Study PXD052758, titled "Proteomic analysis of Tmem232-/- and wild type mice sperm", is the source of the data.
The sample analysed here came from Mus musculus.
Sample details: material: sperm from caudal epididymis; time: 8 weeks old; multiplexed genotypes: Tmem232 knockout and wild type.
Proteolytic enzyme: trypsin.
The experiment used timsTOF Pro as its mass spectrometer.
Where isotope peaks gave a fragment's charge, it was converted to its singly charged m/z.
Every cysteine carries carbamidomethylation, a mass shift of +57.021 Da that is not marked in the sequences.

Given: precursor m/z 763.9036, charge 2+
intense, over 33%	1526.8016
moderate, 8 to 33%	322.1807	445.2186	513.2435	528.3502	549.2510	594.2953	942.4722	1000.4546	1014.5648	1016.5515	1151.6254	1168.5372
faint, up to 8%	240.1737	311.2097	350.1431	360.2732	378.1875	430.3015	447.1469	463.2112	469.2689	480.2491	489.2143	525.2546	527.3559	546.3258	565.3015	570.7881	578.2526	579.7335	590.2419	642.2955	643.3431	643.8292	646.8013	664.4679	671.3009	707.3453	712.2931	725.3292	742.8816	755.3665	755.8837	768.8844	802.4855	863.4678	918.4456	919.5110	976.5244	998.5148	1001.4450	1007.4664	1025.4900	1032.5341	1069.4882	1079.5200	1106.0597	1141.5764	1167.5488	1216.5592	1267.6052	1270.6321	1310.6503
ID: FIDHPDFQPAVIK - very high, 99%
PTMs: none
Theoretical neutral mass: 1525.7929 Da
Precursor mass error: -0.2 ppm
Explained intensity: 43%
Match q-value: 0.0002
Protein: Dynein axonemal heavy chain 3 (Dnah3, Q8BW94)
Precursor neutral mass: 1525.793 Da
Labelled peaks:
  430.3015 y4
  513.2435 b4
  527.3559 y5
  549.2510 b9(2+)
  725.3292 b6
  802.4855 y7
  1000.4546 b8
  1014.5648 y9
  1151.6254 y10
  1168.5372 b10
  1267.6052 b11
  1526.8016 precursor